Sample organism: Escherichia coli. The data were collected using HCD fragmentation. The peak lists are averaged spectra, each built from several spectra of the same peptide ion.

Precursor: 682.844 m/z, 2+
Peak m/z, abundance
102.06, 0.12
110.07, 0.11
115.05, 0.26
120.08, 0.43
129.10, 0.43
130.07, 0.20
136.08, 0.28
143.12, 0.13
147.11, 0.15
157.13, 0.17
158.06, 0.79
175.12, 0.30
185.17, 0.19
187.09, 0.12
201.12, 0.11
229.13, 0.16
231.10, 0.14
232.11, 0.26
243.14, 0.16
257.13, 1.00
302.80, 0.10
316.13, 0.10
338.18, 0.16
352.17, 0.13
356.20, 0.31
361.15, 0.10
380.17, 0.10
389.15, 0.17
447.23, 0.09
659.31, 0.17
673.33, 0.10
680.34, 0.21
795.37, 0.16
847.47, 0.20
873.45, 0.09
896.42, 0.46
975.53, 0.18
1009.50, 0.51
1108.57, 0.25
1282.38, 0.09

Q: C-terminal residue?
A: It is arginine (R).

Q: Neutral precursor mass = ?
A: M = (m/z − 1.00728) × 2 = 1363.673 Da.

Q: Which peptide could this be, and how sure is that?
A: [+43.0058]-NVVITDVNEYR, probability 99%

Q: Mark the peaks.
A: b2 257.13 | b1 158.06 | y8 1009.50 | y7 896.42 | b3 356.20 | y1 175.12 | imm(Y) 136.08 | y9 1108.57 | y5 680.34 | y2 338.18 | y6 795.37 | a2 229.13 | imm(E) 102.06

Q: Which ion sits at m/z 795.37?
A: m/z 795.37 represents y6, namely the last 6 residues (DVNEYR), charge 1+.